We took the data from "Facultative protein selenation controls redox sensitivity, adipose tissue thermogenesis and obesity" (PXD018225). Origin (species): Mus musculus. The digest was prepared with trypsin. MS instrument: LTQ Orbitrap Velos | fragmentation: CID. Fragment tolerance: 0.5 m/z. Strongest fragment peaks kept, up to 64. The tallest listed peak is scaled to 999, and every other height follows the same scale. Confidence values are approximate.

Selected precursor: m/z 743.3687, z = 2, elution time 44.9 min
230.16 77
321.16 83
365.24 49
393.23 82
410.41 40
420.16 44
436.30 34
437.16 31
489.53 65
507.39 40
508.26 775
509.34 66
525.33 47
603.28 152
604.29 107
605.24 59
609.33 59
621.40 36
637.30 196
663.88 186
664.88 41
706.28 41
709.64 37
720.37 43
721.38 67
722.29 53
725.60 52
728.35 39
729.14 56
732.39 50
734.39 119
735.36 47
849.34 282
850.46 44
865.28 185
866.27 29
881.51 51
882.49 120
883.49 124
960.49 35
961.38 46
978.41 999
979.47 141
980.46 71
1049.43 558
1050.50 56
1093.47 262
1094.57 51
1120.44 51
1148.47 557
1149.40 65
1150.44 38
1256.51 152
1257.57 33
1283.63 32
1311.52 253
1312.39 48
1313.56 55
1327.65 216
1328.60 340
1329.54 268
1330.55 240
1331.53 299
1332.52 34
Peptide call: [TMT6plex]-YDEC[Nethylmaleimide]LAVYR 99%
Mods: a TMT 6/10/11-plex tag on the N-terminus and N-ethylmaleimide on C4
Molecular formula: C64[13C]4H101N14[15N]O20S
Calculated monoisotopic mass: 1484.7173 Da
Error: +3.8 ppm
Explained intensity: 58%
Protein match: Signal recognition particle subunit SRP72 (Srp72, F8VQC1)
Organism: Mus musculus
Assignments:
* 978.41 = y7
* 508.26 = y4 or b2
* 1049.43 = b6
* 1148.47 = b7
* 849.34 = y6
* 1093.47 = y8
* 1311.52 = b8
* 637.30 = b3
* 865.28 = b4
* 979.47 = y7 M+1
* 734.39 = precursor-H2O++
* 321.16 = y2-NH3
* 393.23 = b1
* 1149.40 = b7 M+1
* 609.33 = a3
* 1050.50 = b6 M+1
* 1094.57 = y8 M+1
* 365.24 = a1
* 1312.39 = b8 M+1
* 850.46 = y6 M+1
* 420.16 = y3-NH3
* 621.40 = y5
* 1283.63 = a8
* 866.27 = b4 M+1